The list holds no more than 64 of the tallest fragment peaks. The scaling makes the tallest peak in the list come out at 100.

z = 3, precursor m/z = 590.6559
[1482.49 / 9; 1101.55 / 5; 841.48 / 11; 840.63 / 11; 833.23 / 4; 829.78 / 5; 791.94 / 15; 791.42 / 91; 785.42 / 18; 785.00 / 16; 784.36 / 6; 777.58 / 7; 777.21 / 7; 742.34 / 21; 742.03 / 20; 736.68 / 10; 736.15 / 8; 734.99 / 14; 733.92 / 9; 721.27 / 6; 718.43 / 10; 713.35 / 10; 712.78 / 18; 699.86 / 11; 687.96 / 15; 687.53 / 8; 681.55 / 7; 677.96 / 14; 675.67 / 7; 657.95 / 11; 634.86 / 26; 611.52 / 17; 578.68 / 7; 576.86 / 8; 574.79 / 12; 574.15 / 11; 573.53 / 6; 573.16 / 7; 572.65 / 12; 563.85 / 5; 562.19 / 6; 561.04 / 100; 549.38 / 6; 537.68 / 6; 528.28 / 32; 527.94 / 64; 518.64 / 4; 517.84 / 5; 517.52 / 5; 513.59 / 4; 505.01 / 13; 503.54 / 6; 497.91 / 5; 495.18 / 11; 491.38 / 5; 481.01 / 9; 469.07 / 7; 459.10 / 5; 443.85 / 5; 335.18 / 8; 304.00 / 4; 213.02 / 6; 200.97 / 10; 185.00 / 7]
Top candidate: IVAGQTVSFAGHSVQVVA
Estimated confidence: 90%
Modified residues: none
Theoretical neutral mass: 1768.9472 Da
Precursor error: -0.7 ppm
Cleavages seen: 5 of 17
Measured neutral mass: 1768.946 Da
Annotated peaks:
[1482.49 / 9 none; 1101.55 / 5 y11; 841.48 / 11 none; 840.63 / 11 none; 833.23 / 4 none; 829.78 / 5 none; 791.94 / 15 none; 791.42 / 91 b16++; 785.42 / 18 none; 785.00 / 16 none; 784.36 / 6 none; 777.58 / 7 none; 777.21 / 7 none; 742.34 / 21 b15++; 742.03 / 20 none; 736.68 / 10 none; 736.15 / 8 none; 734.99 / 14 y15-H2O++; 733.92 / 9 none; 721.27 / 6 y7-H2O; 718.43 / 10 none; 713.35 / 10 none; 712.78 / 18 none; 699.86 / 11 none; 687.96 / 15 none; 687.53 / 8 none; 681.55 / 7 none; 677.96 / 14 b14++; 675.67 / 7 none; 657.95 / 11 none; 634.86 / 26 none; 611.52 / 17 none; 578.68 / 7 none; 576.86 / 8 none; 574.79 / 12 none; 574.15 / 11 none; 573.53 / 6 none; 573.16 / 7 none; 572.65 / 12 none; 563.85 / 5 none; 562.19 / 6 none; 561.04 / 100 none; 549.38 / 6 none; 537.68 / 6 none; 528.28 / 32 none; 527.94 / 64 none; 518.64 / 4 none; 517.84 / 5 none; 517.52 / 5 none; 513.59 / 4 none; 505.01 / 13 none; 503.54 / 6 none; 497.91 / 5 none; 495.18 / 11 none; 491.38 / 5 none; 481.01 / 9 none; 469.07 / 7 none; 459.10 / 5 none; 443.85 / 5 none; 335.18 / 8 none; 304.00 / 4 none; 213.02 / 6 b2; 200.97 / 10 none; 185.00 / 7 none]

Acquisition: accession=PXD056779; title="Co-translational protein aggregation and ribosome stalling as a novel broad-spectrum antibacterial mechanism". The biological material was derived from Escherichia coli. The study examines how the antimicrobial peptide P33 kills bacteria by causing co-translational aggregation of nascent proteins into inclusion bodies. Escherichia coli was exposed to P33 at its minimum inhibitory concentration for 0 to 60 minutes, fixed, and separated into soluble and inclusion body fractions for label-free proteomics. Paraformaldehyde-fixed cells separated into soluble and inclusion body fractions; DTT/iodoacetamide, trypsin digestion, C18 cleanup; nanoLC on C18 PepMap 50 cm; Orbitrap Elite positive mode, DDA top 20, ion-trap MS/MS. Experimental condition: material: cells. Protease for the digest: trypsin. The peptides were measured on LTQ Orbitrap Elite. Fragment tolerance: 0.5 m/z.